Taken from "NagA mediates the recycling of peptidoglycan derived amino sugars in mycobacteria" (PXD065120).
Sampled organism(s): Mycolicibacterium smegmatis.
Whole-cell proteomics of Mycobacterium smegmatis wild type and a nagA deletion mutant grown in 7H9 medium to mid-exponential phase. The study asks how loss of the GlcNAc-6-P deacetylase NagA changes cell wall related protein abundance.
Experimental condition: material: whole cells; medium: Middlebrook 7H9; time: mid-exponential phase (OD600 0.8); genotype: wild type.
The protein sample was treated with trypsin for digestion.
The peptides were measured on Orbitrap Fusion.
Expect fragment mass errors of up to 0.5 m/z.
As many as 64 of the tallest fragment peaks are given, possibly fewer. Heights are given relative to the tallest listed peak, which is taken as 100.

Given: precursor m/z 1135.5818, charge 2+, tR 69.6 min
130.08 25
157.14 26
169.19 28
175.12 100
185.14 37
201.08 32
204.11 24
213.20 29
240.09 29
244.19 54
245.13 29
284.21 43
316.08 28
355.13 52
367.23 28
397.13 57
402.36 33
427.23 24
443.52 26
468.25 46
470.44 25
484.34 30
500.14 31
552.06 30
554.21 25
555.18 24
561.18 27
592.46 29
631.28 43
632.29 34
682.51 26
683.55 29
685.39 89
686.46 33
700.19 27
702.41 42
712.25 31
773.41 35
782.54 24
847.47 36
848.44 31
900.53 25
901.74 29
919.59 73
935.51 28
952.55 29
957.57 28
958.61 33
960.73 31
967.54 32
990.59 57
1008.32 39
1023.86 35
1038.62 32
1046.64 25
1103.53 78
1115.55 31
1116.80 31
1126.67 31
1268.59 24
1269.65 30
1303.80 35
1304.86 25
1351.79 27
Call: APADLYAAGHAELAAYPSVQVR - confident
Modified residues: none
Theoretical neutral mass: 2269.1491 Da
Matched intensity: 45%
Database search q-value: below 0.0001
Organism: Mycolicibacterium smegmatis
Residues whose order the peaks leave open: A1-P2, G9-H10, A15-Y16, P17-V19, Q20-V21
Peak identities:
  175.12 y1
  685.39 y6
  1103.53 y10
  919.59 y8
  990.59 y9
  355.13 b4
  468.25 b5
  631.28 b6
  702.41 b7
  773.41 b8
  1303.80 y12
  402.36 y3
  686.46 y6 isotope
  958.61 y18^2+
  967.54 b10
  1038.62 b11
  1126.67 parent-18^2+
  484.34 y4-17
  240.09 b3
  169.19 b2
  1351.79 b14
  157.14 y1-18
  1304.86 y12 isotope